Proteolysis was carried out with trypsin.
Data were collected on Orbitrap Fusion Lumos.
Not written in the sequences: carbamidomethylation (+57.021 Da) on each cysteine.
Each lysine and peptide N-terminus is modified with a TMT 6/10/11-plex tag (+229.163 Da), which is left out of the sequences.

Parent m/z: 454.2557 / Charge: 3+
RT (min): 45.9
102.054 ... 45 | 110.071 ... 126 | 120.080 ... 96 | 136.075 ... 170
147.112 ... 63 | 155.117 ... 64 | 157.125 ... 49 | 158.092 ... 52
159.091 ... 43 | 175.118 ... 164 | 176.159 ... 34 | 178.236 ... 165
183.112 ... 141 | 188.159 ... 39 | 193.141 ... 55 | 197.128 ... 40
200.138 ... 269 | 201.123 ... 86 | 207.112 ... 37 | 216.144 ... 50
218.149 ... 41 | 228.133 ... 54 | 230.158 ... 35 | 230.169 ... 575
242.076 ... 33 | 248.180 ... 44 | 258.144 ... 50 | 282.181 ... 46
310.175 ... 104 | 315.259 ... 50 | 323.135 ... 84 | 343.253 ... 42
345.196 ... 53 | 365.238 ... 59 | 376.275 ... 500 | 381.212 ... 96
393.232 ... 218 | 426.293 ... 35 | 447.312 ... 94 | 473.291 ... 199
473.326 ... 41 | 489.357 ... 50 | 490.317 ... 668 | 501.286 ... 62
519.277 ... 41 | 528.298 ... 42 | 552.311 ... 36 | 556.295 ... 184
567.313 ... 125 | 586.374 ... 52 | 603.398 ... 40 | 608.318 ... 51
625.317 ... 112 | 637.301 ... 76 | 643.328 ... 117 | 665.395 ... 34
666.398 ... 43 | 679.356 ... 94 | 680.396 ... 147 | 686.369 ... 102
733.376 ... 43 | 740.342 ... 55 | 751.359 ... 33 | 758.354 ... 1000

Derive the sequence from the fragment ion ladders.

The neutral mass of the precursor (m/z 454.2557, 3+) is 1359.745 Da.

y ladder (C-terminus first), start = water + proton (19.018):
y1 376.275: +357.257 = K(+229.16)
y2 490.317: +114.042 = N
y3 603.398: +113.081 = L/I
Gap between the last y ion and the whole peptide (MH+): 757.35 = a gap of unknown composition

The b series goes from the N-terminus, and its starting value is a proton (1.007):
b1 393.232: +392.225 = Y with the terminal +229.16
b2 556.295: +163.063 = Y
b3 643.328: +87.033 = S
b4 758.354: +115.026 = D
Step from the last b ion to MH+ less water: 584.39 = a gap of unknown composition

Assigned peptide YYSDINK, theoretical mass 1359.744 Da. The mass differences alone cannot distinguish L from I.

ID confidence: 98%
Fragment annotation: 376.275 is y1; 490.317 is y2; 603.398 is y3; 393.232 is b1; 556.295 is b2; 643.328 is b3; 758.354 is b4; 473.291 is y2-NH3; 586.374 is y3-NH3; 625.317 is b3-H2O; 740.342 is b4-H2O; 365.238 is a1; 528.298 is a2; 200.138 is internal IN-CO; 228.133 is internal IN; 136.075 is imm(Y); 230.169 is whole tag